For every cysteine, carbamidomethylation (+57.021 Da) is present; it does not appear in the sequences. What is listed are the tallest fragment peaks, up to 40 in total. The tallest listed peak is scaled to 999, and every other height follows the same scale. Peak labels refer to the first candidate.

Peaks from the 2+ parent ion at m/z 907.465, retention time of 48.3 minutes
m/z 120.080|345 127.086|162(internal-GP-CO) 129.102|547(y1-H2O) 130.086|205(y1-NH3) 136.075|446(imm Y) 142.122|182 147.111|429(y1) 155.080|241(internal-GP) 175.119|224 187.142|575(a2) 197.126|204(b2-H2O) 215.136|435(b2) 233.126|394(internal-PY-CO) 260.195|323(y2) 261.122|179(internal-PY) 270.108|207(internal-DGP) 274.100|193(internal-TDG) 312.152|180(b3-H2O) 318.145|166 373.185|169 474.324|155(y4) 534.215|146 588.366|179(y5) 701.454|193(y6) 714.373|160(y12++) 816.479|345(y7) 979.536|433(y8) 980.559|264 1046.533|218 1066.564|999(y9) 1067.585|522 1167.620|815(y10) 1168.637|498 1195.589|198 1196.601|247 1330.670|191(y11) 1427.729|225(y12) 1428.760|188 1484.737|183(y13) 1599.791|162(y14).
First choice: LTDGPYTSYDLNTLLK, very high
PTMs: none; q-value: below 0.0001; Observed mass: 1812.915 Da

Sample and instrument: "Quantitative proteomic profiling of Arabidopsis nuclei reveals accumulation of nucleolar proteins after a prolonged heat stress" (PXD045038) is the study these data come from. The origin of the sample is Arabidopsis thaliana. Recorded for this sample: strain: Col-0; material: seedling nuclei; time: 15-day-old seedlings; medium: MS medium with 1% sucrose; extract: nuclear protein extract. The proteins had been digested by trypsin. The mass spectrometer was Q Exactive Plus.